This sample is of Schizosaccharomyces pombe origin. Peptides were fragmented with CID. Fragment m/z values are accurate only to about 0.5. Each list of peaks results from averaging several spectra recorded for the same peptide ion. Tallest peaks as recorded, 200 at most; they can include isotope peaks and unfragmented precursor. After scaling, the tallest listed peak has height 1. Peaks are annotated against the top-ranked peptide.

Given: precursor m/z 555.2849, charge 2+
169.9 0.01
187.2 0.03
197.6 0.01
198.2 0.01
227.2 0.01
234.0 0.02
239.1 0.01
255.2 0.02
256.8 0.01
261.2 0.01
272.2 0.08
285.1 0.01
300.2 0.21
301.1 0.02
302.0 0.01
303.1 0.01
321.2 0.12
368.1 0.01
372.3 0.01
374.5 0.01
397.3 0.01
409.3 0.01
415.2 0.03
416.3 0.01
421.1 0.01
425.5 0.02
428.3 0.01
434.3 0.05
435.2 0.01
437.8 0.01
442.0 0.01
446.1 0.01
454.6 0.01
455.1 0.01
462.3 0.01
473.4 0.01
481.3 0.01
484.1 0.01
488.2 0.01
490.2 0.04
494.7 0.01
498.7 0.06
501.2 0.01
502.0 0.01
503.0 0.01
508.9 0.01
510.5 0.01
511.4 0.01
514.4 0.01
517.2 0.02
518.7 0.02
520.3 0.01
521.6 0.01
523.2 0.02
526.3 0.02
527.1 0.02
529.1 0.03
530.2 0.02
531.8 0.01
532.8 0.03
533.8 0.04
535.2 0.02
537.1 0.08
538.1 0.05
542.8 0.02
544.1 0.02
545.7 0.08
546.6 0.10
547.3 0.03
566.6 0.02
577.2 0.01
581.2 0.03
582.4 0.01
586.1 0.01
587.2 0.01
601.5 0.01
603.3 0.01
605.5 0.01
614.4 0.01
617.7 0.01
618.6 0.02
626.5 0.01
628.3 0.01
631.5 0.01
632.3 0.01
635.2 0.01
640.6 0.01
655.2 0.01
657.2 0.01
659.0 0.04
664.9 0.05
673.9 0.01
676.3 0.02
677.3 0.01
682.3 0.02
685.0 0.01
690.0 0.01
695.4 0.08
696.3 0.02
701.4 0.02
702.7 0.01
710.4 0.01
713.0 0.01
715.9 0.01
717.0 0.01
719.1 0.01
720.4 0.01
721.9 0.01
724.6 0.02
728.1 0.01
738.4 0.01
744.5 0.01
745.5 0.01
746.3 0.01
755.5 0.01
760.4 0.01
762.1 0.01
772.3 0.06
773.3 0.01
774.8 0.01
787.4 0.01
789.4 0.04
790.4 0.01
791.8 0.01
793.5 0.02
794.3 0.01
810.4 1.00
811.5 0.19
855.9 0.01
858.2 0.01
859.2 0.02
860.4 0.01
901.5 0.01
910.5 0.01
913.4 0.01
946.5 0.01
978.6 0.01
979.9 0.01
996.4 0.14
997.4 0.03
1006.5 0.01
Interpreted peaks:
321.2  y3 +SSK
434.3  y4 +L
581.2  y5 +F
695.4  y6 +N
810.4  y7 +D
996.4  y8 +W
498.7  y8++
300.2  b2 +IW
415.2  b3 +D
529.1  b4 +N
676.3  b5 +F
789.4  b6 +L
772.3  b6-NH3
272.2  a2
546.6  precursor-H2O++
435.2  y4 isotope
677.3  b5 isotope
696.3  y6 isotope
773.3  b6-NH3 isotope
790.4  b6 isotope
811.5  y7 isotope
997.4  y8 isotope
Best hit: IWDNFLSSK, probability 0.99
Mods: none | Molecular formula: C52H76N12O15 | Theoretical neutral mass: 1108.5553 Da | Bonds covered: 6 of 8 | Protein match: Pre-mRNA-splicing factor 18 (prp18, O94406) | Stretches of unproven order: S7-K9